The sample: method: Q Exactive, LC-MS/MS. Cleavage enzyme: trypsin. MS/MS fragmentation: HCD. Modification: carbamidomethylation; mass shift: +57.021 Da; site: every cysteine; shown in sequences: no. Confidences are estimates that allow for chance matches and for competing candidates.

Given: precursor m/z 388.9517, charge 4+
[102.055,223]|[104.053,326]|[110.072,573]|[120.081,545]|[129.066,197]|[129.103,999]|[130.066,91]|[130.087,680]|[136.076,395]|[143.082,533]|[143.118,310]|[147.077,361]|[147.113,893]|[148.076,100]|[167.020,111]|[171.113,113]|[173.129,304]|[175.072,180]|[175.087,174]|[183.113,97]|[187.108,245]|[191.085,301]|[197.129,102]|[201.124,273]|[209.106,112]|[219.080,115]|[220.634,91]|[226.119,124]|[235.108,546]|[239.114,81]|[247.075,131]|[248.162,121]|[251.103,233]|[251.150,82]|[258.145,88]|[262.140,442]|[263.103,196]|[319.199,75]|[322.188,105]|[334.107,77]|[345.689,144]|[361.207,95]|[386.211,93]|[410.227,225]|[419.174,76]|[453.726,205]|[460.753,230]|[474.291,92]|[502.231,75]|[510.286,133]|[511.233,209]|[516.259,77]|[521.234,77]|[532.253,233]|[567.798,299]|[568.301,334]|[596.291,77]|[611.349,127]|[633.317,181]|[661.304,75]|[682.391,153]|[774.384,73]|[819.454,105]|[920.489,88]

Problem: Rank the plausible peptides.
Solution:
- LSSMDVTHAHLVN[+0.9840]K, probability 0.99

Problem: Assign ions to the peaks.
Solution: 104.053 Imm-M; 110.072 Imm-H; 129.103 y1-H2O; 130.087 y1-NH3; 147.113 y1; 173.129 a2; 183.113 b2-H2O; 201.124 b2; 262.140 y2; 322.188 int(AHL); 334.107 int(SMD); 361.207 y3; 410.227 y7++; 460.753 y8++; 474.291 y4; 510.286 y9++; 567.798 y10++; 568.301 y10++ isotope; 611.349 y5; 633.317 y11++; 682.391 y6; 819.454 y7; 920.489 y8